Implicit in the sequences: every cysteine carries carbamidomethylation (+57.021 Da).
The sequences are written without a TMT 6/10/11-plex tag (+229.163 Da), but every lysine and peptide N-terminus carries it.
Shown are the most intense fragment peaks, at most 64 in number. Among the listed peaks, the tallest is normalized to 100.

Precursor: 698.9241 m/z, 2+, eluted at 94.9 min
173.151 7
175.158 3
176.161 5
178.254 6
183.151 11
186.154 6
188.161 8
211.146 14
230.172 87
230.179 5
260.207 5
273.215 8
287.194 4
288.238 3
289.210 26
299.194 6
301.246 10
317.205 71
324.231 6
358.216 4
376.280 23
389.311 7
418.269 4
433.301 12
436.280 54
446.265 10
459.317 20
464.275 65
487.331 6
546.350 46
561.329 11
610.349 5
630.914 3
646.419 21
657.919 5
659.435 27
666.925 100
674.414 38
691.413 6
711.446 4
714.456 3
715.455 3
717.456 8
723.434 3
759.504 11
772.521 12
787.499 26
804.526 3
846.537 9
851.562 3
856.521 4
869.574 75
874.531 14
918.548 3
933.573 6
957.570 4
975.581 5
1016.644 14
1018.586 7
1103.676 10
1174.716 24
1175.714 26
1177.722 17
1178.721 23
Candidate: SFPLLSM[+15.9949]K 99%
Elemental formula: C59[13C]8H111N11[15N]2O16S
Calculated monoisotopic mass: 1395.8202 Da
Intensity explained: 74%
Backbone bonds with an ion: 7 of 7
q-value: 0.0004
Source protein: Ribosome-binding ATPase YchF (ychF, B8G0J5)
Protein's organism: Desulfitobacterium hafniense
Order not fixed by the main ion series: none
Peak annotations: whole tag at 230.17, a1+ at 289.21, b1+ at 317.21, int. PLL at 324.23, int. FPL at 358.22, y1+ at 376.28, a2+ at 436.28, b2-H2O+ at 446.27, y2-CH4SO+ at 459.32, b2+ at 464.28, y3-CH4SO+ at 546.35, b3+ at 561.33, y3+ at 610.35, a4+ at 646.42, y4-CH4SO+ at 659.44, p-CH4SO++ at 666.93, b4+ at 674.41, y4+ at 723.43, a5+ at 759.50, y5-CH4SO+ at 772.52, b5+ at 787.50, a6+ at 846.54, b6-H2O+ at 856.52, y6-CH4SO+ at 869.57, b6+ at 874.53, y6+ at 933.57, b7-CH4SO+ at 957.57, y7-CH4SO+ at 1016.64

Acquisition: The sample derives from Desulfitobacterium hafniense DCB-2. The sample: strain: DCB-2; material: cells; extract: OFF-Gel peptide fraction; fraction: 12. Digest: trypsin. Acquisition details: instrument Orbitrap Fusion Lumos, fragmentation HCD.